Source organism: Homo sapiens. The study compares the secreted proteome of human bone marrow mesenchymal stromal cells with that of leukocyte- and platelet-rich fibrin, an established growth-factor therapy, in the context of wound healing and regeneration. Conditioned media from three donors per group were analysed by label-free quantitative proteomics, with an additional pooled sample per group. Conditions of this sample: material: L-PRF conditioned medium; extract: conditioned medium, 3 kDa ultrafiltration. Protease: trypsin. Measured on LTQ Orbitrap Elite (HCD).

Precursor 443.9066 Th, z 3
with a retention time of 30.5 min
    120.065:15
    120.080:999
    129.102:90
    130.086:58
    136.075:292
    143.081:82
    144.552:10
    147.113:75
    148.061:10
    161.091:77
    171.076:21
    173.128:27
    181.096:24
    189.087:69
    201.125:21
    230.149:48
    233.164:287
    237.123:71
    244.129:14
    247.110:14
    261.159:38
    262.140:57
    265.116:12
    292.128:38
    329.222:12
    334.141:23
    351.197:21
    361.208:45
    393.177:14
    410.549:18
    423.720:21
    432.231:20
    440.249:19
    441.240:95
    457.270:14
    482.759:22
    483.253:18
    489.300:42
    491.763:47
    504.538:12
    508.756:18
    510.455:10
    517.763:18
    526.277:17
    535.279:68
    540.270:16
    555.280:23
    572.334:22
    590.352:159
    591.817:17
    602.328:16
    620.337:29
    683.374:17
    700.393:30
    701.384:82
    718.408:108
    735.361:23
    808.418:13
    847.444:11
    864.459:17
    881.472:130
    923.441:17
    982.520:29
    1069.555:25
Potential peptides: {"FLSTYQTKVDK": "99%"}
Modifications: none
Calculated mass: 1328.6976 Da
Error: +0.3 ppm
Intensity explained: 87%
Cleavages seen: 10 of 10
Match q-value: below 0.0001
Source protein: Fibrinogen gamma chain (FGG, P02679)
Protein positions: 54-64
Precursor neutral mass: 1328.698 Da
Matched peaks:
120.080 imm F
129.102 y1-H2O
130.086 y1-NH3
136.075 imm Y
147.113 y1
161.091 int ST-CO
171.076 int ST-H2O
173.128 int LS-CO
189.087 int ST
201.125 int LS
230.149 int TK
233.164 a2
237.123 int TY-CO
244.129 y2-H2O
247.110 int TY-H2O
261.159 b2
262.140 y2
265.116 int TY
292.128 int YQ
351.197 y6-NH3++
361.208 y3
393.177 int TYQ
432.231 y7-H2O++
441.240 y7++
482.759 y8-H2O++
483.253 y8-NH3++
489.300 y4
491.763 y8++
526.277 b9-NH3++
535.279 y9++
572.334 y5-H2O
590.352 y5
591.817 y10++
700.393 y6-H2O
701.384 y6-NH3
718.408 y6
881.472 y7
982.520 y8
1069.555 y9